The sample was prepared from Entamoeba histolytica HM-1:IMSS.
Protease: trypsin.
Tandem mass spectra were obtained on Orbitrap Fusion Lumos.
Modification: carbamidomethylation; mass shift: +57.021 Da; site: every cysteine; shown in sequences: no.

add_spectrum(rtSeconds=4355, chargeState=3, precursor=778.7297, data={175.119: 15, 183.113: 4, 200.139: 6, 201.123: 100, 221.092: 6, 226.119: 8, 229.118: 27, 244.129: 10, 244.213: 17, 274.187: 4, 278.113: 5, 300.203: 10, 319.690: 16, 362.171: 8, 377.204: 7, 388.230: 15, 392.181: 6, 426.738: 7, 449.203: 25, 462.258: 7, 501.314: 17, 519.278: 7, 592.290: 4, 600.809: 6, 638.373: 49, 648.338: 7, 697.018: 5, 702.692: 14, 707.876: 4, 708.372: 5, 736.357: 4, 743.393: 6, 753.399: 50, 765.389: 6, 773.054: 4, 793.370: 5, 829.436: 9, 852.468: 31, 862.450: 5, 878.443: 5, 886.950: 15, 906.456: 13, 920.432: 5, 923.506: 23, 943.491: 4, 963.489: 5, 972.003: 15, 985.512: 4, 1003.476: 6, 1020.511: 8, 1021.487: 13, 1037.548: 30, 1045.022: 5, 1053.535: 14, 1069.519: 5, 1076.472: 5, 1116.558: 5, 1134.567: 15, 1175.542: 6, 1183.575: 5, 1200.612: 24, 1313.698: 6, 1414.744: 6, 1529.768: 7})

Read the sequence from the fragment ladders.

For precursor m/z 778.7297 and charge 3+: neutral mass 2333.167 Da.

Reading from the C-terminal end, the y series starts at water plus a proton (19.018):
y1 175.119: +156.101 = R
y2 274.187: +99.068 = V
y3 388.230: +114.043 = N
y4 501.314: +113.084 = L/I
y5 638.373: +137.059 = H
y6 753.399: +115.026 = D
y7 852.468: +99.069 = V
y8 923.506: +71.038 = A
y9 1037.548: +114.042 = N
y10 1200.612: +163.064 = Y
y11 1313.698: +113.086 = L/I
y12 1414.744: +101.046 = T
y13 1529.768: +115.024 = D
End of the y ladder to MH+: 804.41 = a gap of unknown composition

Starting from a proton (1.007), the b series reads from the N-terminus:
b2 229.118: +228.111 = a gap that may be D + L/I, or E + V, or M + P (this step gives no order)
b3 392.181: +163.063 = Y
b4 449.203: +57.022 = G
b 920.432: +471.229 = a gap of unknown composition
b 1021.487: +101.055 = T
b 1134.567: +113.080 = L/I

From b 449.203, y 1529.768 and the neutral mass: 356.21 = a gap of unknown composition

The steps fix <gap 228.111>YG<gap 356.21>DTLYNAVDHLNVR, where a mass stands for residues that they leave open. Read L as L or I.

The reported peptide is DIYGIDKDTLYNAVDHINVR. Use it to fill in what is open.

The gap of 228.111 is DI, calculated 228.111.
The gap of 356.21 is IDK, calculated 356.206.
Whole peptide: calculated 2333.165 Da, measured 2333.167.

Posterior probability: 99%
Fragment assignments: 201.123 a2; 753.399 y6; 638.373 y5; 852.468 y7; 1037.548 y9; 229.118 b2; 449.203 b4; 1200.612 y10; 923.506 y8; 501.314 y4; 319.690 y5 2+; 175.119 y1; 972.003 y17 2+; 886.950 y15 2+; 388.230 y3; 1134.567 b10; 702.692 y18 3+; 1053.535 y18 2+; 1021.487 b9; 244.129 int DK; 829.436 y14 2+; 377.204 y6 2+; 462.258 y8 2+; 426.738 y7 2+; 1529.768 y13; 648.338 y17 3+; 519.278 y9 2+; 1414.744 y12; 1313.698 y11; 221.092 int YG; 765.389 y13 2+; 600.809 y10 2+; 1003.476 b9-H2O; 392.181 b3; 278.113 int YN; 708.372 y12 2+ M+1; 920.432 b8; 878.443 y15-NH3 2+; 1183.575 y10-NH3; 963.489 y17-NH3 2+; 1045.022 y18-NH3 2+; 1116.558 b10-H2O; 943.491 y16 2+; 707.876 y12 2+; 773.054 precursor-NH3 3+; 274.187 y2